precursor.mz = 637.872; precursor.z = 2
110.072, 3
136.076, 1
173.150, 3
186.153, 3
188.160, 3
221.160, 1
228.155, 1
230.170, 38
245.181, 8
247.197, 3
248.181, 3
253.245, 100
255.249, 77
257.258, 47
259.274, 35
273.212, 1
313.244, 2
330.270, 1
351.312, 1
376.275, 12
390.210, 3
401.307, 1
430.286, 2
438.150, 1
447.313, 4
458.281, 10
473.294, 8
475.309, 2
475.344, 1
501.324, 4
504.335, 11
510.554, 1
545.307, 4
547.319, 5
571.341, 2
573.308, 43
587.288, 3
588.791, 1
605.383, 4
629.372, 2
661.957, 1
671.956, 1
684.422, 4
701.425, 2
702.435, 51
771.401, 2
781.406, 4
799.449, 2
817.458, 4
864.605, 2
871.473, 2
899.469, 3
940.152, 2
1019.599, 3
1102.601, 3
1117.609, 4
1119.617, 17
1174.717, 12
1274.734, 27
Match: (+229.16)-K(+100.02)DPTGAK(+229.16) - fairly confident, 90%
Elemental formula: C50[13C]8H97N11[15N]2O18; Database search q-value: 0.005; Measured neutral mass: 1273.729 Da; Residues whose order the peaks leave open: none
Annotated peaks: 376.275 [y1] | 447.313 [y2] | 504.335 [y3] | 605.383 [y4] | 702.435 [y5] | 817.458 [y6] | 458.281 [b1] | 573.308 [b2] | 899.469 [b6] | 684.422 [y5-H2O] | 799.449 [y6-H2O] | 430.286 [a1] | 871.473 [a6] | 1274.734 [prec] | 230.170 [cleaved tag]

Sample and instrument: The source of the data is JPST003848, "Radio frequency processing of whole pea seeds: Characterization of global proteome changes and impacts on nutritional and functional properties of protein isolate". Material from Lathyrus oleraceus subsp. oleraceus was analysed. Conditions of this sample: material: seed protein isolate. Protein cleavage by trypsin. Instrument | Q Exactive.